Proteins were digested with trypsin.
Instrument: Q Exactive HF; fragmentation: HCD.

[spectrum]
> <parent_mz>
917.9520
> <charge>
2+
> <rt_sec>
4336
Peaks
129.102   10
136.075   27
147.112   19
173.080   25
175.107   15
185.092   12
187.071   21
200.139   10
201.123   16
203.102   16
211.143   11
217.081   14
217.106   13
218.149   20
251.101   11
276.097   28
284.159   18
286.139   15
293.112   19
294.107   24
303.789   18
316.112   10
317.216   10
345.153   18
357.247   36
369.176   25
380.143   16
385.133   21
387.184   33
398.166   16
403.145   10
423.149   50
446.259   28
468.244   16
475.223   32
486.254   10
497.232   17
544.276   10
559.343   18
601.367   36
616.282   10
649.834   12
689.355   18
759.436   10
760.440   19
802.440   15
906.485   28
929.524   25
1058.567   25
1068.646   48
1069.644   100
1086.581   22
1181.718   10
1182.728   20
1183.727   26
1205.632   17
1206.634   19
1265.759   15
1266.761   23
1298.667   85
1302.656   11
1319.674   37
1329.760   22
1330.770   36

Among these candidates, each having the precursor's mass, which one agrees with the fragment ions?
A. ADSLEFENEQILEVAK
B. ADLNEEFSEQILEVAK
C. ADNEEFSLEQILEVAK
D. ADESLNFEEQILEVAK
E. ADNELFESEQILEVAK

Which one? D, ADESLNFEEQILEVAK. Count of matched b and y ions: 9 for A, 7 for B, 7 for C, 12 for D and 7 for E.

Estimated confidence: almost certain
Peak labels: y1-H2O (129.102); y1 (147.112); b2 (187.071); y2-H2O (200.139); y2-NH3 (201.123); y2 (218.149); b3 (316.112); y3 (317.216); b4-H2O (385.133); b4 (403.145); y4 (446.259); y5 (559.343); y8 (929.524); y9 (1058.567); y10 (1205.632); y10 iso1 (1206.634); y11-NH3 (1302.656); y11 (1319.674)